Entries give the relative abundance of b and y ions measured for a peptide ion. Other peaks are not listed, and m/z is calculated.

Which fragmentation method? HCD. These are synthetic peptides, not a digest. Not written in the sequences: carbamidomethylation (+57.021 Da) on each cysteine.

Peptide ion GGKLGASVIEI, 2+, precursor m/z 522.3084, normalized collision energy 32
* x:132.102, intensity:44, label:y1+
* x:261.145, intensity:13, label:y2+
* x:335.698, intensity:3, label:b8++
* x:356.229, intensity:13, label:b4+
* x:374.229, intensity:4, label:y3+
* x:413.251, intensity:7, label:b5+
* x:484.288, intensity:28, label:b6+
* x:571.320, intensity:25, label:b7+
* x:670.388, intensity:100, label:b8+
* x:783.472, intensity:37, label:b9+
* x:912.515, intensity:18, label:b10+

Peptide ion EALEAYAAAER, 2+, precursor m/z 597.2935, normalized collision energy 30
* x:175.119, intensity:9, label:y1+
* x:201.087, intensity:52, label:b2+
* x:304.162, intensity:5, label:y2+
* x:314.171, intensity:34, label:b3+
* x:340.672, intensity:2, label:y6++
* x:375.199, intensity:17, label:y3+
* x:443.214, intensity:8, label:b4+
* x:446.236, intensity:34, label:y4+
* x:497.254, intensity:5, label:y9++
* x:514.251, intensity:4, label:b5+
* x:517.273, intensity:64, label:y5+
* x:677.314, intensity:2, label:b6+
* x:680.336, intensity:89, label:y6+
* x:751.373, intensity:100, label:y7+
* x:880.416, intensity:68, label:y8+
* x:993.500, intensity:19, label:y9+
* x:1064.537, intensity:2, label:y10+

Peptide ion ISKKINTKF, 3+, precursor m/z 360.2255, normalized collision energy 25
* x:166.086, intensity:5, label:y1+
* x:201.123, intensity:2, label:b2+
* x:294.181, intensity:2, label:y2+
* x:375.729, intensity:3, label:y6++
* x:395.229, intensity:2, label:y3+
* x:439.777, intensity:14, label:y7++
* x:457.313, intensity:4, label:b4+
* x:483.293, intensity:100, label:y8++
* x:509.272, intensity:4, label:y4+
* x:622.356, intensity:4, label:y5+
* x:750.451, intensity:9, label:y6+

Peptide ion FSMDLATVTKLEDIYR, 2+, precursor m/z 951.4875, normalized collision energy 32
* x:175.119, intensity:27, label:y1+
* x:235.108, intensity:31, label:b2+
* x:338.182, intensity:11, label:y2+
* x:451.266, intensity:47, label:y3+
* x:481.175, intensity:44, label:b4+
* x:594.259, intensity:9, label:b5+
* x:619.343, intensity:7, label:y10++
* x:654.862, intensity:9, label:y11++
* x:665.296, intensity:4, label:b6+
* x:695.336, intensity:18, label:y5+
* x:711.404, intensity:13, label:y12++
* x:766.344, intensity:4, label:b7+
* x:768.917, intensity:13, label:y13++
* x:808.420, intensity:40, label:y6+
* x:834.437, intensity:11, label:y14++
* x:877.953, intensity:9, label:y15++
* x:936.515, intensity:36, label:y7+
* x:966.460, intensity:11, label:b9+
* x:1037.563, intensity:100, label:y8+
* x:1136.631, intensity:60, label:y9+
* x:1237.679, intensity:93, label:y10+
* x:1308.716, intensity:82, label:y11+
* x:1421.800, intensity:13, label:y12+
* x:1536.827, intensity:16, label:y13+
* x:1667.867, intensity:4, label:y14+

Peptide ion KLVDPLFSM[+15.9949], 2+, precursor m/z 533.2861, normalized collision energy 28
* x:166.053, intensity:50, label:y1+
* x:242.186, intensity:3, label:b2+
* x:253.085, intensity:100, label:y2+
* x:341.255, intensity:16, label:b3+
* x:400.154, intensity:26, label:y3+
* x:407.247, intensity:1, label:b7++
* x:450.763, intensity:2, label:b8++
* x:456.282, intensity:30, label:b4+
* x:513.238, intensity:2, label:y4+
* x:553.334, intensity:2, label:b5+
* x:610.291, intensity:23, label:y5+
* x:666.419, intensity:31, label:b6+
* x:725.317, intensity:9, label:y6+
* x:813.487, intensity:66, label:b7+
* x:824.386, intensity:1, label:y7+
* x:900.519, intensity:23, label:b8+

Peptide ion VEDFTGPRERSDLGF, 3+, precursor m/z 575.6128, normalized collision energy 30
* x:166.086, intensity:7, label:y1+
* x:223.108, intensity:2, label:y2+
* x:229.118, intensity:14, label:b2+
* x:344.145, intensity:3, label:b3+
* x:567.289, intensity:5, label:y10++
* x:594.294, intensity:2, label:b10++
* x:617.812, intensity:7, label:y11++
* x:691.347, intensity:26, label:y12++
* x:694.352, intensity:1, label:y6+
* x:695.323, intensity:2, label:b12++
* x:748.860, intensity:100, label:y13++
* x:780.376, intensity:2, label:b14++
* x:813.381, intensity:78, label:y14++